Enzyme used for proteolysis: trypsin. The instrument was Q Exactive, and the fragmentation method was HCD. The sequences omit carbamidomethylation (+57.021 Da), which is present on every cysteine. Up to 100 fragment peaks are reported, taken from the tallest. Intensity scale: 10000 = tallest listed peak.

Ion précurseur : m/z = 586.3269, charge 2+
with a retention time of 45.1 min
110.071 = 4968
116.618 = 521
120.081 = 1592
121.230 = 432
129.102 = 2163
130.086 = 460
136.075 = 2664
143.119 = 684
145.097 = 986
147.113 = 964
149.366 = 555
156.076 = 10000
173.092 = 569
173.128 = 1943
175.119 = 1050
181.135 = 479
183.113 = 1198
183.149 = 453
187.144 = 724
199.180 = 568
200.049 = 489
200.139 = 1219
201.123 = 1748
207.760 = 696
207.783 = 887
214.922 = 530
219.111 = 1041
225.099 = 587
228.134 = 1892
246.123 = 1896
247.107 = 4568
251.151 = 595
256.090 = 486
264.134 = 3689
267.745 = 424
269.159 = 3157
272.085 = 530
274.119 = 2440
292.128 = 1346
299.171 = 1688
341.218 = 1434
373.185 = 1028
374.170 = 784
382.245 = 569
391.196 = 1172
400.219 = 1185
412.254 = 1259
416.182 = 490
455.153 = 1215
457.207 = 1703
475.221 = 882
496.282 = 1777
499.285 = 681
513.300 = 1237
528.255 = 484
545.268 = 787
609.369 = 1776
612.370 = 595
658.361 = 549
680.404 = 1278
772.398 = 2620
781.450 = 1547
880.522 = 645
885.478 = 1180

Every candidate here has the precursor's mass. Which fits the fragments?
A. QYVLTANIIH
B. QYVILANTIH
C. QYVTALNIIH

C = QYVTALNIIH. Looking at matched b and y ions, we get 8 for A, 6 for B and 10 for C.

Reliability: 0.99
Fragment assignments: y1 at 156.08; Imm-H at 110.07; a2 at 264.13; y2 at 269.16; Imm-Y at 136.08; b7-H2O at 772.40; b2-H2O at 274.12; internal VT-CO at 173.13; internal LN at 228.13; y4 at 496.28; y5 at 609.37; internal VT at 201.12; internal ALN at 299.17; y7 at 781.45; internal LNI at 341.22; b2 at 292.13; y6 at 680.40; internal ALNI at 412.25; internal LN-CO at 200.14; internal VT-H2O at 183.11; internal TALN at 400.22; b8-H2O at 885.48; b3 at 391.20; b3-H2O at 373.19; internal TA-CO at 145.10; b4-NH3 at 475.22; b5-H2O at 545.27; b3-NH3 at 374.17; y8 at 880.52; y2-H2O at 251.15; y3 at 382.25; internal TA at 173.09